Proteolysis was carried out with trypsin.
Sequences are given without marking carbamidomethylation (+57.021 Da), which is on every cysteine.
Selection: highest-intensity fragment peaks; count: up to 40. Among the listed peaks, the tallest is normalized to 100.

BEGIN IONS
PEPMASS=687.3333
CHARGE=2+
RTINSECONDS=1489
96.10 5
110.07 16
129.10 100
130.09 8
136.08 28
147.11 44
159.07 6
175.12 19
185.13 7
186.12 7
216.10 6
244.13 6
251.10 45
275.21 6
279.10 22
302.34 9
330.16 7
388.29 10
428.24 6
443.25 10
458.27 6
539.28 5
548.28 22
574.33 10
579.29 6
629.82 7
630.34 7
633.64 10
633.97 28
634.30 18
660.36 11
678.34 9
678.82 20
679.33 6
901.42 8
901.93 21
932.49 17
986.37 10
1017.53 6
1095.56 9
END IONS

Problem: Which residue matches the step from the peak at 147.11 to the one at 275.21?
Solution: A difference of 128.10 is observed; it matches lysine (K), residue mass 128.09.

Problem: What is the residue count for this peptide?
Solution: The peptide has 11 residues.

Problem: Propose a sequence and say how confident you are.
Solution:
  DYYDKDADLKK [99%]

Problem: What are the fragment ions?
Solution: y1-H2O at 129.10, y1-NH3 at 130.09, imm. Y at 136.08, y1 at 147.11, internal DK at 244.13, a2 at 251.10, y2 at 275.21, b2 at 279.10, y3 at 388.29, y9-H2O^2 at 539.28, y9^2 at 548.28, y10^2 at 629.82, prec-NH3^2 at 678.82, y8 at 932.49, b8 at 986.37, y9 at 1095.56

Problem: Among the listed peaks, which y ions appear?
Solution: y1, y2, y3, y8, y9 and y10.